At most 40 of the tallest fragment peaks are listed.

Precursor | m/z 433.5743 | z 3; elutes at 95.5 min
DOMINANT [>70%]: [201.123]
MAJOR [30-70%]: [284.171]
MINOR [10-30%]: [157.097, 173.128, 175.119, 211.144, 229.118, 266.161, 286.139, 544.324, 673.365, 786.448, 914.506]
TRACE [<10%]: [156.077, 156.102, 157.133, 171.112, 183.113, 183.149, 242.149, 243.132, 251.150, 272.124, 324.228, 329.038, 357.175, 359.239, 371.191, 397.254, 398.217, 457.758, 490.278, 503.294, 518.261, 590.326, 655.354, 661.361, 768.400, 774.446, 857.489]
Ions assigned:
| m/z | ion |
|---|---|
| 284.171 | y(2) +HK |
| 397.254 | y(3) +I |
| 544.324 | y(4) +F |
| 673.365 | y(5) +E |
| 786.448 | y(6) +I |
| 857.489 | y(7) +A |
| 914.506 | y(8) +G |
| 457.758 | y(8)(2+) |
| 157.097 | b(2) +GV |
| 272.124 | b(3) +D |
| 266.161 | y(2)-H2O |
| 655.354 | y(5)-H2O |
| 242.149 | internal IGA |
| 286.139 | internal DIG |
| 357.175 | internal DIGA |
| 371.191 | internal GAIE |
| 398.217 | internal FIH |
Candidates, best first:
#1 GVDIGAIEFIHK [99%]
Mods: none
Bonds covered: 9 of 11
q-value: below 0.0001
Source protein: Sugar ABC transporter, ATP-binding protein (SPO0378, Q5LXG3)
Protein's organism: Ruegeria pomeroyi
Neutral mass: 1297.701 Da

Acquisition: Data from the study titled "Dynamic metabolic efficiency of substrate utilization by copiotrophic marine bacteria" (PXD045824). The study's record names Alteromonas macleodii and Ruegeria pomeroyi DSS-3. The sample: strain: DSS-3; material: cells; medium: acetate. The peptides come from proteins digested with trypsin. MS instrument: Orbitrap Fusion.